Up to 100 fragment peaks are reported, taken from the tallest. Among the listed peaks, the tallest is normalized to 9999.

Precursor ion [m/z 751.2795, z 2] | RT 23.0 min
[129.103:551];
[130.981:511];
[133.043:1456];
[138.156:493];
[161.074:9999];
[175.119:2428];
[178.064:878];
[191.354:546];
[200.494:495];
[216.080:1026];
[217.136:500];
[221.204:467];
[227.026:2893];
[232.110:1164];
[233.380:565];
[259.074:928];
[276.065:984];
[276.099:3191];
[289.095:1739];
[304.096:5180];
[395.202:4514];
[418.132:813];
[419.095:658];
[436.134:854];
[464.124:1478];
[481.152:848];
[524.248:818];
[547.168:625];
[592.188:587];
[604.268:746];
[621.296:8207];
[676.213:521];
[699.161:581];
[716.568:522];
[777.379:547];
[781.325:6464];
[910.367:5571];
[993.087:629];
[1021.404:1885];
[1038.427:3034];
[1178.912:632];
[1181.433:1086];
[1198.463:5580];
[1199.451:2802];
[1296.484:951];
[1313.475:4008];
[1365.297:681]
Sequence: [Carbamidomethyl]-MDC[Carbamidomethyl]QEC[Carbamidomethyl]PEGYR
Est. probability: 90%
Next best: none in contention
Modifications: carbamidomethylation on the N-terminus, carbamidomethylation on C3 and carbamidomethylation on C6
Theoretical neutral mass: 1500.5432 Da
Error: +0.8 ppm
Intensity explained: 76%
Observed mass: 1500.544 Da
Order taken from the database: G9-Y10
Assignments:
133.04  Imm-C(cam)
161.07  a1
175.12  y1
276.07  internal DC[Carbamidomethyl]
276.10  a2
289.10  internal C[Carbamidomethyl]Q
304.10  b2
395.20  y3
436.13  a3
464.12  b3
524.25  y4
592.19  b4
604.27  y5-NH3
621.30  y5
781.33  y6
910.37  y7
1021.40  y8-NH3
1038.43  y8
1181.43  y9-NH3
1198.46  y9
1313.48  y10

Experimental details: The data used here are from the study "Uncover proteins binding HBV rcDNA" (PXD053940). The analysed material came from Homo sapiens. Experimental condition: strain: HepG2-NTCP-K7; material: cell extract; time: 5 min; extract: streptavidin bead pull-down, urea elution. Protein cleavage by trypsin. Note that the data were acquired on Orbitrap Exploris 480 with HCD fragmentation.